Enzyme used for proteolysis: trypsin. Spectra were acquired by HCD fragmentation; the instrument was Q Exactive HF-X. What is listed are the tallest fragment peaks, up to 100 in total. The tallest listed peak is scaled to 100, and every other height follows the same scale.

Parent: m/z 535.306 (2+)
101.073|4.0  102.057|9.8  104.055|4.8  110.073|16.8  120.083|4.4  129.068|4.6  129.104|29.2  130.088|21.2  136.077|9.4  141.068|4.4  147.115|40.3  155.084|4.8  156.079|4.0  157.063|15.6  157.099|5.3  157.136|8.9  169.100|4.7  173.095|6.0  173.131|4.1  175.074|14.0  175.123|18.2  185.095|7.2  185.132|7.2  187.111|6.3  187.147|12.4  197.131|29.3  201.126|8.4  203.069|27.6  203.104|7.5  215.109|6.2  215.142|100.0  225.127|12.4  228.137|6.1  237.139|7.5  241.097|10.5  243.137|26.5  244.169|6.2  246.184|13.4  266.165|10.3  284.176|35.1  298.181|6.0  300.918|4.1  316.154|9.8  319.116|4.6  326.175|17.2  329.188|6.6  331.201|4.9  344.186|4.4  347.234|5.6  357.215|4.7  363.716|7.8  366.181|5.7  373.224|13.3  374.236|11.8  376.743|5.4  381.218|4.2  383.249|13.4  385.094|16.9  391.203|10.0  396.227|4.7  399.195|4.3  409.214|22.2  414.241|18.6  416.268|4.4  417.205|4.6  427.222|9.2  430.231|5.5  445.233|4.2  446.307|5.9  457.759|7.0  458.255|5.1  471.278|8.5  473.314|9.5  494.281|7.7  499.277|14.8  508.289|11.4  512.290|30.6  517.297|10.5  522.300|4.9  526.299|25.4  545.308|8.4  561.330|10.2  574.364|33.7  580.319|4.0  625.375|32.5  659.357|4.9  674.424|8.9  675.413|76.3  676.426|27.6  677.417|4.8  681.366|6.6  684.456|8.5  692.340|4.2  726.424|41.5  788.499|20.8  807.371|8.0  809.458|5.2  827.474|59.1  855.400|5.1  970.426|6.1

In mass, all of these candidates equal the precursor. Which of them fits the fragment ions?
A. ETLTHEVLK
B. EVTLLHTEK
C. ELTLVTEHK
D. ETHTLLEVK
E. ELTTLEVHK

E

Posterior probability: 99%
Ions assigned: a1 102.057 | Imm-H 110.073 | y1-H2O 129.104 | y1-NH3 130.088 | y1 147.115 | a2 215.142 | b2-H2O 225.127 | b2 243.137 | y2-H2O 266.165 | y2 284.176 | b3-H2O 326.175 | b3 344.186 | y6(2+) 363.716 | EVH internal 366.181 | y3 383.249 | y7(2+) 414.241 | b4-H2O 427.222 | b4 445.233 | y4-H2O 494.281 | y4 512.290 | precursor-H2O(2+) 526.299 | y5 625.375 | y6 726.424 | y7-H2O 809.458 | y7 827.474